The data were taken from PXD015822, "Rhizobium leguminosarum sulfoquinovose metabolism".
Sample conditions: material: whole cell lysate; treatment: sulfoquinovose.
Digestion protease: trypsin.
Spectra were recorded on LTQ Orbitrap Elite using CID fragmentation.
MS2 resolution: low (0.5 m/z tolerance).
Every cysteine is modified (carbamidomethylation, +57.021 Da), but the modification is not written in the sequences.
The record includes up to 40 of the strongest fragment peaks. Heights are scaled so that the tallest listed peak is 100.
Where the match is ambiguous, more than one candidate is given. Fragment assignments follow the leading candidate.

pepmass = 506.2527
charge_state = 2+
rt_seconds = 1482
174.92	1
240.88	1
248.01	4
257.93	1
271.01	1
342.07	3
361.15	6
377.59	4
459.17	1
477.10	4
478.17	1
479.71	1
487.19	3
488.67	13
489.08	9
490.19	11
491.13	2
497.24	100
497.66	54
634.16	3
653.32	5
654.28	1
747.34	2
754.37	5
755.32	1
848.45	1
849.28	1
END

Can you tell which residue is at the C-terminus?
The residue is lysine (K).

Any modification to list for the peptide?
No modification to report.

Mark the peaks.
248.01 is y2 +TK | 361.15 is y3 +L | 490.19 is y4 +E | 653.32 is y5 +Y | 754.37 is y6 +T | 377.59 is y6²⁺ | 342.07 is b3-NH3 | 634.16 is b5-NH3 | 747.34 is b6-NH3 | 497.24 is precursor-H2O²⁺ | 491.13 is y4 iso1 | 654.28 is y5 iso1 | 755.32 is y6 iso1

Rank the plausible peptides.
* QETYELTK, 99%

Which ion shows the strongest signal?
The peak at m/z 497.24 is the ion precursor-H2O²⁺, which here means the whole peptide after loss of water.